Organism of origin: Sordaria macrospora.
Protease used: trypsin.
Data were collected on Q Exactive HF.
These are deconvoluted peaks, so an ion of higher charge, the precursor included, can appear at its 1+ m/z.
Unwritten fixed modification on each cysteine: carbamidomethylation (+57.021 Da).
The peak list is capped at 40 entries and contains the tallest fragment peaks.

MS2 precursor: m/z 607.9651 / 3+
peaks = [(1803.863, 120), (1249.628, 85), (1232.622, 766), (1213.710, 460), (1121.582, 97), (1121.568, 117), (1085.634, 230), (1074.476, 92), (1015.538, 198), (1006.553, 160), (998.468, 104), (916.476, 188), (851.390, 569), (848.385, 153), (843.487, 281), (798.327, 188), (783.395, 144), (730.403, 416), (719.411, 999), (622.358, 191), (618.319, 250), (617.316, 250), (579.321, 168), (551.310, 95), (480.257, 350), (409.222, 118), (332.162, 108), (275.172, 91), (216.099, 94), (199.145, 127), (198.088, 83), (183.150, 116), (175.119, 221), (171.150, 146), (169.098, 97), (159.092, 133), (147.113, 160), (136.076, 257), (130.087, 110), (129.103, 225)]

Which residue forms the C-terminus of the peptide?
That is arginine (R).

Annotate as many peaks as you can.
175.119 -> y1 +R | 409.222 -> y3 +YA | 480.257 -> y4 +A | 617.316 -> y5 +H | 730.403 -> y6 +I | 843.487 -> y7 +L | 1006.553 -> y8 +Y | 1121.568 -> y9 +D | 1249.628 -> y10 +Q | 216.099 -> b2 +QS | 1232.622 -> y10-NH3 | 198.088 -> b2-H2O | 798.327 -> b7-H2O | 1074.476 -> b9-H2O | 136.076 -> imm(Y)

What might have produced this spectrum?
QSVEEQDYLIHAYAR (99%)

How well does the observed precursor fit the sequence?
Taking 607.9637 as the calculated m/z, the error equals +2.3 ppm.

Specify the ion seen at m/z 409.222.
That's y3 at m/z 409.222, in other words the last 3 residues (YAR), charge 1+.

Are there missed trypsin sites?
No missed cleavages.

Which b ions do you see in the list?
b2.